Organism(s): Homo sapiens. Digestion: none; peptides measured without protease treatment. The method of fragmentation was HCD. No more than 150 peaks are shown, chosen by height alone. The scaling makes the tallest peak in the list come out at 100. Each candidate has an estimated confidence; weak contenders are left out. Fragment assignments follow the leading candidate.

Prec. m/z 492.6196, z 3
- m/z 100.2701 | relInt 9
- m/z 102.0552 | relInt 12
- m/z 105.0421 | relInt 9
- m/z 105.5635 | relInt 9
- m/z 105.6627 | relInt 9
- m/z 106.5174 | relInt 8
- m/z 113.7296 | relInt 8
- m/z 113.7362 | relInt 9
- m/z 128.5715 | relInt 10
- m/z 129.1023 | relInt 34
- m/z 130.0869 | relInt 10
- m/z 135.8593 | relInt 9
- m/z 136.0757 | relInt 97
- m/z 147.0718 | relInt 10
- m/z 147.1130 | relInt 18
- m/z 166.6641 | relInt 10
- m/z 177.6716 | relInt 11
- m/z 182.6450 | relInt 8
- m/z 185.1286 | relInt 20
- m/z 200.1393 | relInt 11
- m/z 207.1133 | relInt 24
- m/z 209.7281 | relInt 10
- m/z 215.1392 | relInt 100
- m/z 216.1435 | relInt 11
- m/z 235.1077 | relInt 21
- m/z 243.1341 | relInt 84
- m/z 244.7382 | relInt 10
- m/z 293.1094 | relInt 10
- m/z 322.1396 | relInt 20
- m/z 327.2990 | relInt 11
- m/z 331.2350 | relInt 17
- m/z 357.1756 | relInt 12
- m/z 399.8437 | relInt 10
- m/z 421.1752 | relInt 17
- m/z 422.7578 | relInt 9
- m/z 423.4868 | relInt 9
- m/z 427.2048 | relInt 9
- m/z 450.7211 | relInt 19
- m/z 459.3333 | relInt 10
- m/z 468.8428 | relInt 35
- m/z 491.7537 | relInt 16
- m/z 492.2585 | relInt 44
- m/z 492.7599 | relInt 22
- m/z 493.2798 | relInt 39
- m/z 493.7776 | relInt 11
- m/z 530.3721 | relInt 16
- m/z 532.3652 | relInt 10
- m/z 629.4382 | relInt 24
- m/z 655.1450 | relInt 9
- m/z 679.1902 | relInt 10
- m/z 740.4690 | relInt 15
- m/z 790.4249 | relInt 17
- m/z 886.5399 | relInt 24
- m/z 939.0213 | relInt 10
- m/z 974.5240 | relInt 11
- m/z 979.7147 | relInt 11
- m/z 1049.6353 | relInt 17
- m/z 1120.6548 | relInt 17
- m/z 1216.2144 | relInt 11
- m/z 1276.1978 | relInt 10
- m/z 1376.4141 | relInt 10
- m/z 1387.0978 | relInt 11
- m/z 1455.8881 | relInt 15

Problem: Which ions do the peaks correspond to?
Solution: [(147.1130, "y1"), (331.2350, "y3"), (459.3333, "y4"), (530.3721, "y5"), (629.4382, "y6"), (886.5399, "y8"), (1120.6548, "y10"), (243.1341, "b2"), (129.1023, "y1-H2O"), (130.0869, "y1-NH3"), (740.4690, "y7-NH3"), (215.1392, "a2"), (185.1286, "internal LA"), (200.1393, "internal AK"), (207.1133, "internal AY-CO"), (235.1077, "internal AY"), (421.1752, "internal YEQ"), (102.0552, "E immonium"), (136.0757, "Y immonium"), (216.1435, "a2 13C")]

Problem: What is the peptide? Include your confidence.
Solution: IELAYEQVAKALK
Conf.: firm
Other candidates: none